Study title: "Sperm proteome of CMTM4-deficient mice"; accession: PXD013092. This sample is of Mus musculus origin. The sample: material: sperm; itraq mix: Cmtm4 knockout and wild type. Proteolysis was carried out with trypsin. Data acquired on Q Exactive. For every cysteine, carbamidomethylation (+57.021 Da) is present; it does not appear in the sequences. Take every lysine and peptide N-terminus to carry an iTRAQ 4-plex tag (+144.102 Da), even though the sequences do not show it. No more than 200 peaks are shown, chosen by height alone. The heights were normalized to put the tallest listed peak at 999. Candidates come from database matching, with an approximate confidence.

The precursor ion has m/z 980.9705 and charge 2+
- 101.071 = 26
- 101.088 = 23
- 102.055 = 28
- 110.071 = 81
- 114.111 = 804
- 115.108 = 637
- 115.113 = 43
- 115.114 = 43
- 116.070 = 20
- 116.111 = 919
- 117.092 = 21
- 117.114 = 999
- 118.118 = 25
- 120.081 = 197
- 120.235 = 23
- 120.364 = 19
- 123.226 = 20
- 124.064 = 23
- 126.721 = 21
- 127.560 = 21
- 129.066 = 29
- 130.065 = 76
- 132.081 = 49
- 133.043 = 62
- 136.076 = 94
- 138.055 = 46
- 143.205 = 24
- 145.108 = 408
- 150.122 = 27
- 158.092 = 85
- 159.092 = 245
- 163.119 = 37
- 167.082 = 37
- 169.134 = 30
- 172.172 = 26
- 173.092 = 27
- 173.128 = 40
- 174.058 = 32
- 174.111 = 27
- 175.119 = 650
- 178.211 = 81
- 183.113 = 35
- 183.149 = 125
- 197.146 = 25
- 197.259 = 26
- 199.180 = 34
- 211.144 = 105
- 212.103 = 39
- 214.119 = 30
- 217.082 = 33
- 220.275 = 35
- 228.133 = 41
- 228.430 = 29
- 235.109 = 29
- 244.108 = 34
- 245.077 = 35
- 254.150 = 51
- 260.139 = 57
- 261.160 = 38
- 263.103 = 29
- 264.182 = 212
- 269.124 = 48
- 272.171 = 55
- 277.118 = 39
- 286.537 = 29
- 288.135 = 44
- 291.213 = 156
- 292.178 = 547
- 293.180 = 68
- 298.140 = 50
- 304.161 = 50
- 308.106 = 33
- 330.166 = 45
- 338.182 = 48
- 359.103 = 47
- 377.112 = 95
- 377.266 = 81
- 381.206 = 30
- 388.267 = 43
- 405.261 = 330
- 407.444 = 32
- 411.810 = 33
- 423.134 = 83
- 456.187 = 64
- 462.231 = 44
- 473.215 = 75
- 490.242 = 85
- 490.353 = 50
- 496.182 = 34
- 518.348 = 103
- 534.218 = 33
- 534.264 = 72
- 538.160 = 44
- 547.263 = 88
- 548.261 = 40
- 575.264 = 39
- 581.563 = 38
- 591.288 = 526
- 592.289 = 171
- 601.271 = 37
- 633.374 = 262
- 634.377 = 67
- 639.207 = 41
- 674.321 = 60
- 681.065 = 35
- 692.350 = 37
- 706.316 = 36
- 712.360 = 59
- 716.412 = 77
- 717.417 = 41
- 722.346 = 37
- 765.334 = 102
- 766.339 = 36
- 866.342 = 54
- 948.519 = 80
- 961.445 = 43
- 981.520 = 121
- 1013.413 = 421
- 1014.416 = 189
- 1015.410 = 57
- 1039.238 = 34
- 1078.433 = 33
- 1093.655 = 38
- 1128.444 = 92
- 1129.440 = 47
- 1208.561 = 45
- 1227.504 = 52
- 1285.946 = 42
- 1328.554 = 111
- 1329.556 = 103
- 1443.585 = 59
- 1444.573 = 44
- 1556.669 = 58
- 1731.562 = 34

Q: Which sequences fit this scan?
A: FLLDTVDFCDTWER
Conf.: very likely
Lower-ranked matches: none

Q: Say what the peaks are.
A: 175.119: y1; 304.161: y2; 490.242: y3; 591.288: y4; 706.316: y5; 866.342: y6; 1013.413: y7; 1128.444: y8; 1227.504: y9; 1328.554: y10; 1443.585: y11; 1556.669: y12; 292.178: b1; 405.261: b2; 518.348: b3; 633.374: b4; 948.519: b7; 158.092: y1-17; 473.215: y3-17; 716.412: b5-18; 264.182: a1; 377.266: a2; 490.353: a3; 217.082: int. DT; 235.109: int. DF-28; 260.139: int. TW-28; 263.103: int. DF; 288.135: int. TW; 308.106: int. FC; 330.166: int. LDT; 359.103: int. CDT-18; 377.112: int. CDT; 423.134: int. DFC; 538.160: int. DFCD; 102.055: Imm-E; 120.081: Imm-F; 133.043: Imm-C(cam); 159.092: Imm-W; 145.108: whole tag; 114.111: tag reporter; 115.108: tag reporter; 115.113: tag reporter; 115.114: tag reporter; 116.111: tag reporter; 117.114: tag reporter; 118.118: tag reporter M+1; 293.180: b1 M+1; 592.289: y4 M+1; 634.377: b4 M+1; 717.417: b5-18 M+1; 1014.416: y7 M+1; 1129.440: y8 M+1; 1329.556: y10 M+1

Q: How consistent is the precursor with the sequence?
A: Theory gives m/z 980.9652; the error is then +5.4 ppm.